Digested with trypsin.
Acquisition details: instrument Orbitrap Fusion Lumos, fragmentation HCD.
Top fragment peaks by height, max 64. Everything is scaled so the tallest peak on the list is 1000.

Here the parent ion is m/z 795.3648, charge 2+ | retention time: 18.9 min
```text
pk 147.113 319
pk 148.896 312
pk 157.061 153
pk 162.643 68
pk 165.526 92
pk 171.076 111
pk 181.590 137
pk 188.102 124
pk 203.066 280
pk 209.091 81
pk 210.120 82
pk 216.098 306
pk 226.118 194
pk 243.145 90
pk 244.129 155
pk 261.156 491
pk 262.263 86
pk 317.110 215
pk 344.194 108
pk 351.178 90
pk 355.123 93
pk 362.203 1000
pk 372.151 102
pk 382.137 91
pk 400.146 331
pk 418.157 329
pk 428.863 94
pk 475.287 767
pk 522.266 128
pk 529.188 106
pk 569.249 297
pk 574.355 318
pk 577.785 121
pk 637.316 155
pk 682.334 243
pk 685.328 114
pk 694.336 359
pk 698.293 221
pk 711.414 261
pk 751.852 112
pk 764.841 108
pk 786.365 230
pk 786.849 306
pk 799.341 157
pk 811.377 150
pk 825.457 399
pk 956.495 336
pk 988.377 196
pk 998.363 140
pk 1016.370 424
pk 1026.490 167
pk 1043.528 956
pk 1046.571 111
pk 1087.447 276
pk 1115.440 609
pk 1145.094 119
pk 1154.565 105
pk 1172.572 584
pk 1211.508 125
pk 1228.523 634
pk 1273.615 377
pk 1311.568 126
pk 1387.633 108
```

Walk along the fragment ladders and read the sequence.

Charge 2+ and m/z 795.3648 put the neutral mass of the precursor at 1588.715 Da.

y series (read from the C-terminus; start 19.018, water plus a proton):
y1 147.113: +128.095 = K
y2 261.156: +114.043 = N
y3 362.203: +101.047 = T
y4 475.287: +113.084 = L/I
y5 574.355: +99.068 = V
y6 711.414: +137.059 = H
y7 825.457: +114.043 = N
y8 956.495: +131.038 = M
y9 1043.528: +87.033 = S
y10 1172.572: +129.044 = E
y11 1273.615: +101.043 = T
MH+ - last y ion: 316.11 = an unassigned stretch

We read the b series from the N-terminus, starting from a proton (1.007):
b2 203.066: +202.059 = possibly A + M, or C + V, or D + S
b3 317.110: +114.044 = N
b4 418.157: +101.047 = T
b? 1016.370: +598.213 = an unassigned stretch
b? 1115.440: +99.070 = V
b? 1228.523: +113.083 = L/I
The gap from the last b ion to the whole peptide (MH+, less water) is 343.19, which corresponds to an unassigned stretch

These steps get as far as <gap 202.059>NTESMNHVLTNK, leaving the gaps open. Each L may be isoleucine.

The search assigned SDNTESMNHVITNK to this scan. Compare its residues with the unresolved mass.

202.059 Da is SD, whose residues add up to 202.059.
Its calculated mass is 1588.715 Da, and the precursor gives 1588.715.

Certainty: 99%
Marked peaks:
147.113: y1
188.102: int. NT-28
203.066: b2
216.098: int. NT
243.145: y2-18
244.129: y2-17
261.156: y2
317.110: b3
344.194: y3-18
351.178: int. NHV
362.203: y3
400.146: b4-18
418.157: b4
475.287: y4
522.266: y9^2
529.188: b5-18
574.355: y5
577.785: y10-18^2
637.316: y11^2
685.328: y12-18^2
694.336: y12^2
711.414: y6
751.852: y13^2
786.365: precursor-18^2
786.849: precursor-17^2
825.457: y7
956.495: y8
988.377: a9
998.363: b9-18
1016.370: b9
1043.528: y9
1087.447: a10
1115.440: b10
1154.565: y10-18
1172.572: y10
1211.508: b11-17
1228.523: b11
1273.615: y11
1311.568: b12-18